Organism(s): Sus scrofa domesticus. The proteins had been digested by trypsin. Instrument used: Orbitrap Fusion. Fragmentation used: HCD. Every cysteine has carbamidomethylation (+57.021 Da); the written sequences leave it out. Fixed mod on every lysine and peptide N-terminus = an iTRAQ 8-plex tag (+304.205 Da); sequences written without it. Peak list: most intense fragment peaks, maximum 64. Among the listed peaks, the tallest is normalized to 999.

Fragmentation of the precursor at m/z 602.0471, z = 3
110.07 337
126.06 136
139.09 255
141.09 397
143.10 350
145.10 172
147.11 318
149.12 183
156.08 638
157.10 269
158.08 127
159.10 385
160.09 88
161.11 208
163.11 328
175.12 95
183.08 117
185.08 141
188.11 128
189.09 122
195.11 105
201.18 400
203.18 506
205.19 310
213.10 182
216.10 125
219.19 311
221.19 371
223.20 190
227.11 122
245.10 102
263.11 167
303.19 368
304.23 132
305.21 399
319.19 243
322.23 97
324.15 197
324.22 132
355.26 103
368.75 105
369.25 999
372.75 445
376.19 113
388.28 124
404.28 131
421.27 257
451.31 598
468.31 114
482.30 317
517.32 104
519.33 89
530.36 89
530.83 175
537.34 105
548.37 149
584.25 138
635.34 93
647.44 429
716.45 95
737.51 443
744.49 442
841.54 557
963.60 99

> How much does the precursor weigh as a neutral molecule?
Evaluating 3 × (m/z − 1.00728) gives 1803.119 Da.

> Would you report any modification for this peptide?
None.

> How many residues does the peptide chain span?
It has 8 residues.

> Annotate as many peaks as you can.
- 451.31: y1+ +K
- 647.44: y3+ +PV
- 324.22: y3++
- 744.49: y4+ +P
- 372.75: y4++
- 841.54: y5+ +P
- 421.27: y5++
- 737.51: b1+ +K
- 369.25: b1++
- 963.60: b3+ +PE
- 482.30: b3++
- 530.83: b4++ +P
- 324.15: int PEP

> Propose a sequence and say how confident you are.
#1 KPEPPPVK - fairly confident

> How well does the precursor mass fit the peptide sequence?
The calculated value is m/z 602.0535, and the resulting error is -10.6 ppm.